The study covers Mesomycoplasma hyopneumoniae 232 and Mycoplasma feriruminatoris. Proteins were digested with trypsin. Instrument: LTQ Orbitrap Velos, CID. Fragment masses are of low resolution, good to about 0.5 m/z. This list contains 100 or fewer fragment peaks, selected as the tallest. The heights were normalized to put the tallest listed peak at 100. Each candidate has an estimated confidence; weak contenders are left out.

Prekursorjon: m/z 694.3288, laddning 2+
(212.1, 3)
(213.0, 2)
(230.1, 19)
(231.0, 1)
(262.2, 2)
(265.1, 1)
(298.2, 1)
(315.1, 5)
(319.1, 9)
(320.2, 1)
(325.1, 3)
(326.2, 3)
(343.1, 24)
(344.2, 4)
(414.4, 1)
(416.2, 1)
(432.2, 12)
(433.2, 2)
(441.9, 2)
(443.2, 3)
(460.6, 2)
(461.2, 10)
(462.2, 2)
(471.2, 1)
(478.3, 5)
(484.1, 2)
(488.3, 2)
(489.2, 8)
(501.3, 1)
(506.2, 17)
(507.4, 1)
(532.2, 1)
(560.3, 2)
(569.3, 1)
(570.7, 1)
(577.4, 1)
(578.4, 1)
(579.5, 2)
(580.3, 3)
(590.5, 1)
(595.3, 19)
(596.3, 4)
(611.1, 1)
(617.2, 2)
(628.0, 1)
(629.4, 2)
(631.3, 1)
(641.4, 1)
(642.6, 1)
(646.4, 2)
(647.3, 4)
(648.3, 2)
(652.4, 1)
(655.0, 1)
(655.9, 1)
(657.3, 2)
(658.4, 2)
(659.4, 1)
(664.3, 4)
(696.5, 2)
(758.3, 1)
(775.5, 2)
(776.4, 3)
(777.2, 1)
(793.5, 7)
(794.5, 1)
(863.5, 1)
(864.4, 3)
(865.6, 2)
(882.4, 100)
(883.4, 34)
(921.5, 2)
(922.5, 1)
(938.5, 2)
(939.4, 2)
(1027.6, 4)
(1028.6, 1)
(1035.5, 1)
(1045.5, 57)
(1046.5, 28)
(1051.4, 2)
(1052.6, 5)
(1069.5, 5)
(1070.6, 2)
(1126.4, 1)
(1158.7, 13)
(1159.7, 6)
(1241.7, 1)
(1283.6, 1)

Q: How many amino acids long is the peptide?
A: 11 residues long.

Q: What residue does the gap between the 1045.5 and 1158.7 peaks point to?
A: Gap of 113.2 observed, consistent with residue mass 113.1 for leucine or isoleucine (L/I).

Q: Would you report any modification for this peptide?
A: Nope.

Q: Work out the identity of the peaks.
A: 262.2 -> y2 +DK, 319.1 -> y3 +G, 432.2 -> y4 +L, 595.3 -> y5 +Y, 882.4 -> y7 +WT, 1045.5 -> y8 +Y, 1158.7 -> y9 +L, 230.1 -> b2 +DN, 343.1 -> b3 +L, 506.2 -> b4 +Y, 793.5 -> b6 +WT, 1069.5 -> b8 +YL, 864.4 -> y7-H2O, 1027.6 -> y8-H2O, 212.1 -> b2-H2O, 325.1 -> b3-H2O, 326.2 -> b3-NH3, 488.3 -> b4-H2O, 489.2 -> b4-NH3, 776.4 -> b6-NH3, 938.5 -> b7-H2O, 1052.6 -> b8-NH3, 315.1 -> a3, 478.3 -> a4, 664.3 -> a5, 433.2 -> y4+i, 596.3 -> y5+i, 777.2 -> b6-NH3+i, 794.5 -> b6+i, 865.6 -> y7-H2O+i, 883.4 -> y7+i, 1028.6 -> y8-H2O+i, 1046.5 -> y8+i, 1070.6 -> b8+i, 1159.7 -> y9+i

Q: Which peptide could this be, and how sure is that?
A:
1. DNLYWTYLGDK | 0.99

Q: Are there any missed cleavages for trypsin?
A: Missed sites: 0.

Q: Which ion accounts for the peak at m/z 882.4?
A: Ion: y7. m/z: 882.4. Corresponds to the last 7 residues (WTYLGDK), charge 1+.